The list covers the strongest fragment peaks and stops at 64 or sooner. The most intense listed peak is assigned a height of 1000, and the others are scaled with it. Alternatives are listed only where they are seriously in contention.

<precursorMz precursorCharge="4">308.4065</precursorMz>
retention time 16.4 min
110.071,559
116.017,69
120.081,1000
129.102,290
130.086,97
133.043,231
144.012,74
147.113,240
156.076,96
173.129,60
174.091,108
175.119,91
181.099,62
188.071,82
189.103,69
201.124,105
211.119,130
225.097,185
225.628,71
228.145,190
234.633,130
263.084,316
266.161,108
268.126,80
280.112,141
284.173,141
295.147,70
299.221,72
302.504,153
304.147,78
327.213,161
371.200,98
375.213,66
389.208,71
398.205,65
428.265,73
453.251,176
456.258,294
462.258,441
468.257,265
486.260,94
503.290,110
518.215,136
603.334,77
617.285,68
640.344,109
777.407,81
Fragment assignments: 110.071 [imm. H]; 120.081 [imm. F]; 129.102 [y1-H2O]; 130.086 [y1-NH3]; 133.043 [a1]; 147.113 [y1]; 225.097 [int SH]; 225.628 [y4-H2O 2+]; 228.145 [int AR]; 234.633 [y4 2+]; 266.161 [y2-H2O]; 268.126 [b4 2+]; 280.112 [a2]; 284.173 [y2]; 304.147 [precursor-NH3 4+]; 327.213 [int ARV]; 375.213 [int FAR]; 453.251 [y8-H2O 2+]; 456.258 [int ARVE]; 462.258 [y8 2+]; 468.257 [y4]; 518.215 [b4-NH3]; 617.285 [b5-NH3]
Hits:
  C(cam)FARVEPSHK	99%
Molecular formula: C53H83N17O15S
Error: -0.5 ppm
Bond coverage: 5 of 9
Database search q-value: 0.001
Stretches of unproven order: C1-F2, A3-R4, V5-E6, P7-S8

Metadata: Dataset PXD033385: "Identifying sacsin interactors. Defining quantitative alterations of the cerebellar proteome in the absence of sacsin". Species in the dataset: Homo sapiens and Mus musculus. Recorded for this sample: strain: C57BL/6; material: cerebellum; genotype: Sacs knockout; extract: whole tissue lysate (8 M urea); method: Orbitrap Exploris 480. Cleavage enzyme: trypsin. The peptide ions were fragmented by HCD.